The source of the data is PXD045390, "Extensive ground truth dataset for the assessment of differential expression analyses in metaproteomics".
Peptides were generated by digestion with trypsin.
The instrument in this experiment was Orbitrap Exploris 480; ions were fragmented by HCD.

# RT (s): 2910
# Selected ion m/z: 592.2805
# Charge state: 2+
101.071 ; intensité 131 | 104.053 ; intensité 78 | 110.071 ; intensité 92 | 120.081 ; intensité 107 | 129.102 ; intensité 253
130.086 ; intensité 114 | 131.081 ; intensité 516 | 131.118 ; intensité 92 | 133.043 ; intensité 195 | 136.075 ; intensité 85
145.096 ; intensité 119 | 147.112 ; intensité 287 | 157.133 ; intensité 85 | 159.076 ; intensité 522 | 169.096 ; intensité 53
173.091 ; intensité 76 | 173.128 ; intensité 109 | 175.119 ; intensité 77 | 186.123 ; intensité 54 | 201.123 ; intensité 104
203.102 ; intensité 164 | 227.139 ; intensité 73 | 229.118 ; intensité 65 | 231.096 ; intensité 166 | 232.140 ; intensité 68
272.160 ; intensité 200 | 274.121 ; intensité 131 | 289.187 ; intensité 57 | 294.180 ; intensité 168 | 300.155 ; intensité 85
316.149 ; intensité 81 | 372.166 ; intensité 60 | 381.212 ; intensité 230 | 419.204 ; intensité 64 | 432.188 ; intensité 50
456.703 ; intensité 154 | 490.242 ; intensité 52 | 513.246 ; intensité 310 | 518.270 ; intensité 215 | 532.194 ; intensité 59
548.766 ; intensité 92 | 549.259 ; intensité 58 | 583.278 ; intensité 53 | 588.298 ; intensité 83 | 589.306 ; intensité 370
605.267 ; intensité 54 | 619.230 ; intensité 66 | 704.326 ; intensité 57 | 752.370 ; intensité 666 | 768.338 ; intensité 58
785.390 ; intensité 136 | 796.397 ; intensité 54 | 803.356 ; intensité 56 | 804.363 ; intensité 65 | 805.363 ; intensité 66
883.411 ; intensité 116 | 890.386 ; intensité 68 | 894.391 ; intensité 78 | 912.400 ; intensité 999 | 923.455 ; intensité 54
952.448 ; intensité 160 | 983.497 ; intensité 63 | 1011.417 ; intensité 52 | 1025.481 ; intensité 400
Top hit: SALC(+57.02)YAHSFK
Confidence in the match: confident, 99%
Elemental formula: C53H78N14O15S | Mass error: -2.3 ppm | Matched intensity: 68% | Bonds covered: 9 of 9 | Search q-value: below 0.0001 | Neutral mass: 1182.546 Da
Explained peaks: 912.400 y7, 752.370 y6, 159.076 b2, 131.081 a2, 1025.481 y8, 589.306 y5, 513.246 y8++, 147.112 y1, 129.102 y1-H2O, 381.212 y3, 518.270 y4, 272.160 b3, 133.043 imm C(cam), 294.180 y2, 456.703 y7++, 274.121 int(LC(+57.02)), 130.086 y1-NH3, 120.081 imm F, 110.071 imm H, 548.766 y9++, 136.075 imm Y, 894.391 y7-H2O, 890.386 b8, 372.166 int(YAH), 532.194 int(C(+57.02)YAH), 583.278 precursor-H2O++, 432.188 b4